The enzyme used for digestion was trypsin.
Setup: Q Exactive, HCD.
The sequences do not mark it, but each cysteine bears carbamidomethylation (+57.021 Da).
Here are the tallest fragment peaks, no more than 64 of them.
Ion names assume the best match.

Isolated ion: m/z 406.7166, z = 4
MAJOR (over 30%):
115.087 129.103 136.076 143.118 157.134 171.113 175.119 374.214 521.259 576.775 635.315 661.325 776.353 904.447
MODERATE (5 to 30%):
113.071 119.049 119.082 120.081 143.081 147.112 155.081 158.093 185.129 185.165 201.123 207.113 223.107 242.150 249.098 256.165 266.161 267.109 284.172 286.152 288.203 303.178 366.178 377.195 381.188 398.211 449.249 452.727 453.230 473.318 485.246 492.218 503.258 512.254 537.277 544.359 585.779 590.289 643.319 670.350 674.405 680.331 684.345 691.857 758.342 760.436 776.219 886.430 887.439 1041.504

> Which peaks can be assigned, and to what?
175.119 y1 | 303.178 y2 | 374.214 y3 | 503.258 y4 | 590.289 y5 | 661.325 y6 | 776.353 y7 | 904.447 y8 | 452.727 y8^2+ | 1041.504 y9 | 521.259 y9^2+ | 585.779 y10^2+ | 635.315 y11^2+ | 691.857 y12^2+ | 485.246 y13^3+ | 171.113 b2 | 242.150 b3 | 158.093 y1-17 | 286.152 y2-17 | 643.319 y6-18 | 758.342 y7-18 | 886.430 y8-18 | 512.254 y9-18^2+ | 576.775 y10-18^2+ | 143.118 a2 | 115.087 internal AA-28 | 143.081 internal AA | 157.134 internal AI-28 | 185.129 internal AI | 249.098 internal EH-18 | 256.165 internal AAI | 266.161 internal HK | 267.109 internal EH | 366.178 internal VEH | 381.188 internal HKD | 453.230 y8^2+ isotope

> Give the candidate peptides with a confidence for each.
- VAAIVEHKDASEAQR (99%)